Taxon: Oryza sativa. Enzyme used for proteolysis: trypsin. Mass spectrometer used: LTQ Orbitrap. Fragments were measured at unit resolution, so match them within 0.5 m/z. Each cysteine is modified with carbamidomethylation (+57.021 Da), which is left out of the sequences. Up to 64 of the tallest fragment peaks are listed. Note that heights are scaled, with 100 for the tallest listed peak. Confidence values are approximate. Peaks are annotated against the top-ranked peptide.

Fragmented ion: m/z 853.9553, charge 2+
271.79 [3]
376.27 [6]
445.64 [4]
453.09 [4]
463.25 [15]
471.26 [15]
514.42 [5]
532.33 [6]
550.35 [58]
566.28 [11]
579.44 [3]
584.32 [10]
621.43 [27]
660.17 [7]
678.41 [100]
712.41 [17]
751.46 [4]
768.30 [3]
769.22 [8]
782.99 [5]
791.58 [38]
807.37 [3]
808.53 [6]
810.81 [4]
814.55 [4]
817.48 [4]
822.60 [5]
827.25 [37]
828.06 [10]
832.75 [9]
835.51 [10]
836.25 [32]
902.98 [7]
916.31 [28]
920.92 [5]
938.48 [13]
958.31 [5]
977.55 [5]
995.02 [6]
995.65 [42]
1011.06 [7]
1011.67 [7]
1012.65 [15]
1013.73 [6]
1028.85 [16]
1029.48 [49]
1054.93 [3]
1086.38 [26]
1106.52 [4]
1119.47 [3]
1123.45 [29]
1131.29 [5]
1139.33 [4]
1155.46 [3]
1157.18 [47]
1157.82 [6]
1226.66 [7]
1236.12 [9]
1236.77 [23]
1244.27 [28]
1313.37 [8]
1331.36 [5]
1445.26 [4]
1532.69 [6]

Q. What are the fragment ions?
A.
376.27  y3+ +NSR
463.25  y4+ +S
550.35  y5+ +S
621.43  y6+ +A
678.41  y7+ +G
791.58  y8+ +I
938.48  y9+ +F
995.65  y10+ +G
1123.45  y11+ +Q
1236.77  y12+ +L
782.99  y15++ +QSL
471.26  b5+
584.32  b6+ +L
712.41  b7+ +Q
916.31  b9+ +GF
1029.48  b10+ +I
1086.38  b11+ +G
1157.82  b12+ +A
1532.69  b16+
532.33  y5-H2O+
660.17  y7-H2O+
977.55  y10-H2O+
1106.52  y11-NH3+
453.09  b5-H2O+
566.28  b6-H2O+
751.46  b8-H2O+
1011.67  b10-H2O+
1012.65  b10-NH3+
1226.66  b13-H2O+
1013.73  b10-NH3+ iso1

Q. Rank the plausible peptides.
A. AAQSLLQGFIGASSNSR, probability 99%

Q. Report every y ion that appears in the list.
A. y3, y4, y5, y6, y7, y8, y9, y10, y11, y12 and y15.